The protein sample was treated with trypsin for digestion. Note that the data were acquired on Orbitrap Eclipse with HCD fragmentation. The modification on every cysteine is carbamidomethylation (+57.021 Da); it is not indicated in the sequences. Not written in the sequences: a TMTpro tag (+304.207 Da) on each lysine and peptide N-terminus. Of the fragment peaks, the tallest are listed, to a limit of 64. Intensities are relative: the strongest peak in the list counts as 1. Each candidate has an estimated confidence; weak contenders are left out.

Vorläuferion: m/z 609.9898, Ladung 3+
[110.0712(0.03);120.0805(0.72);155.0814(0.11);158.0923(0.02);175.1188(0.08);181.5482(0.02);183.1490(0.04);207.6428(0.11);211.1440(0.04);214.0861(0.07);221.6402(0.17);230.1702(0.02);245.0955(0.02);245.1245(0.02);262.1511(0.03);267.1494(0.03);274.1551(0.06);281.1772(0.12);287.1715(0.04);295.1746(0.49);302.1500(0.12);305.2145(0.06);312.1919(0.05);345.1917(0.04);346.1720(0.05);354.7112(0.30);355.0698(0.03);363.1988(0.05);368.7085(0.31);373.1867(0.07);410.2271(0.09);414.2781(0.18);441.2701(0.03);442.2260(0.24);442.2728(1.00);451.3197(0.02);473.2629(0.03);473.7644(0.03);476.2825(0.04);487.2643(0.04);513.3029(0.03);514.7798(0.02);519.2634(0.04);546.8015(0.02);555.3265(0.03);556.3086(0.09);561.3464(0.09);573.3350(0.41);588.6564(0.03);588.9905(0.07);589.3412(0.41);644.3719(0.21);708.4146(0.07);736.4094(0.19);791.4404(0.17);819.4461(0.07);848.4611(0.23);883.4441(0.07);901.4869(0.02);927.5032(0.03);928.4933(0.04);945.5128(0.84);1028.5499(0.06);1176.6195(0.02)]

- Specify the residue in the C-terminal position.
  Arginine [R].

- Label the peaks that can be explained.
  {"b1": 442.2728, "y9": 945.5128, "imm F": 120.0805, "b2^2": 295.1746, "b2": 589.3412, "y5": 573.3350, "b3^2": 368.7085, "b4^2": 442.2260, "y8": 848.4611, "y6": 644.3719, "b3": 736.4094, "a1": 414.2781, "y7": 791.4404, "b1^2": 221.6402, "PGF internal": 302.1500, "PG internal": 155.0814, "a2": 561.3464, "y5-17": 556.3086, "y1": 175.1188, "b4-64": 819.4461, "b4": 883.4441, "PGFA internal": 373.1867, "a3": 708.4146, "tag ion": 305.2145, "y10-64": 1028.5499, "y3": 363.1988, "y3-17": 346.1720, "PLT internal": 312.1919, "y9-17": 928.4933, "y3-18": 345.1917, "PL internal": 211.1440, "y4": 476.2825, "y5^2": 287.1715, "PL-28 internal": 183.1490, "b6^2": 519.2634, "imm H": 110.0712, "y9-18": 927.5032, "y9^2+i": 473.7644, "y9^2": 473.2629, "prec-64^3": 588.6564, "y5-18": 555.3265, "y2": 262.1511, "M(ox)P internal": 245.0955, "y2-17": 245.1245, "y1-17": 158.0923}

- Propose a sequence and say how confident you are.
  1. HFFM(ox)PGFAPLTSR (confidence 99%)

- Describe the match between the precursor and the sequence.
  The computed m/z is 609.9894; the error is therefore +0.7 ppm.

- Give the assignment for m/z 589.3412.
  At m/z 589.3412: b2, corresponding to the first 2 residues (HF), charge 1+.

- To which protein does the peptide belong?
  Tubulin beta-4A chain (Tubb4a, Q9D6F9), residues 264 to 276 (other genes whose proteins hold it: 4).

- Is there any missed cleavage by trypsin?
  No site was missed.